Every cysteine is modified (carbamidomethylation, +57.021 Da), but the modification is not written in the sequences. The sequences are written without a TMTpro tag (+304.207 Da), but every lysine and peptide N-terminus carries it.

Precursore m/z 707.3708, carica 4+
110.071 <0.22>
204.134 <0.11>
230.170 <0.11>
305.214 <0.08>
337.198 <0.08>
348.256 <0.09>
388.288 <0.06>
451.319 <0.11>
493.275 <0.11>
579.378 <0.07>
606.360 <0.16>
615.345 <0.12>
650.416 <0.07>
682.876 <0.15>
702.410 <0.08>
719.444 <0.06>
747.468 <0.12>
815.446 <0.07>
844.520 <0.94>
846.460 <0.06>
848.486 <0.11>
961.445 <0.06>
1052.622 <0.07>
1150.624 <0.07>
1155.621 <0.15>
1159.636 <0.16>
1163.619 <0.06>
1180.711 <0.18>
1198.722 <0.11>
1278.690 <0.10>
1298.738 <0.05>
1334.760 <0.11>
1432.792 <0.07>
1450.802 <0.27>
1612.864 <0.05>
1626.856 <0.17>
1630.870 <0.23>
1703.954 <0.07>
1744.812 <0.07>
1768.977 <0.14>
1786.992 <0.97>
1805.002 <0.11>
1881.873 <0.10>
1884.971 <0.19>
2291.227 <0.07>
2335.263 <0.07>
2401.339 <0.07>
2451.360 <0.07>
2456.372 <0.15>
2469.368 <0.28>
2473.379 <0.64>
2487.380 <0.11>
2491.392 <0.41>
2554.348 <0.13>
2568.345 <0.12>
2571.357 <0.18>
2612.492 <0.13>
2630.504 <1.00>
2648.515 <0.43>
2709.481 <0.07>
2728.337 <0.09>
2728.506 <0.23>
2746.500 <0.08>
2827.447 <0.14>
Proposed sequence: GEKELS[Phospho]SEPRT[Phospho]PPAQK (0.55) / GEKELSS[Phospho]EPRT[Phospho]PPAQK (0.40)
Precursor neutral mass: 2825.454 Da
What each peak is under the best match:
110.071 <0.22> = n/a
204.134 <0.11> = n/a
230.170 <0.11> = n/a
305.214 <0.08> = cleaved tag
337.198 <0.08> = n/a
348.256 <0.09> = n/a
388.288 <0.06> = n/a
451.319 <0.11> = y_1
493.275 <0.11> = n/a
579.378 <0.07> = y_2
606.360 <0.16> = n/a
615.345 <0.12> = n/a
650.416 <0.07> = y_3
682.876 <0.15> = precursor-H3PO4⁴⁺
702.410 <0.08> = n/a
719.444 <0.06> = n/a
747.468 <0.12> = y_4
815.446 <0.07> = n/a
844.520 <0.94> = y_5
846.460 <0.06> = n/a
848.486 <0.11> = n/a
961.445 <0.06> = n/a
1052.622 <0.07> = b_4
1150.624 <0.07> = n/a
1155.621 <0.15> = n/a
1159.636 <0.16> = n/a
1163.619 <0.06> = y_7-H2O
1180.711 <0.18> = y_8-H3PO4
1198.722 <0.11> = n/a
1278.690 <0.10> = y_8
1298.738 <0.05> = n/a
1334.760 <0.11> = n/a
1432.792 <0.07> = n/a
1450.802 <0.27> = b_8-H3PO4
1612.864 <0.05> = n/a
1626.856 <0.17> = n/a
1630.870 <0.23> = n/a
1703.954 <0.07> = b_10-H3PO4
1744.812 <0.07> = n/a
1768.977 <0.14> = n/a
1786.992 <0.97> = n/a
1805.002 <0.11> = n/a
1881.873 <0.10> = n/a
1884.971 <0.19> = b_11-H3PO4
2291.227 <0.07> = n/a
2335.263 <0.07> = n/a
2401.339 <0.07> = n/a
2451.360 <0.07> = n/a
2456.372 <0.15> = n/a
2469.368 <0.28> = n/a
2473.379 <0.64> = n/a
2487.380 <0.11> = n/a
2491.392 <0.41> = n/a
2554.348 <0.13> = n/a
2568.345 <0.12> = n/a
2571.357 <0.18> = n/a
2612.492 <0.13> = n/a
2630.504 <1.00> = n/a
2648.515 <0.43> = n/a
2709.481 <0.07> = n/a
2728.337 <0.09> = n/a
2728.506 <0.23> = n/a
2746.500 <0.08> = n/a
2827.447 <0.14> = n/a

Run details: This one is from Rattus norvegicus. Recorded for this sample: material: hippocampus; time: aged (70 weeks old at start); extract: phosphopeptide enrichment; tmt mix: ethanol gavage and water gavage rats; fraction: 5. The digesting enzyme was trypsin. Data were collected on Q Exactive HF.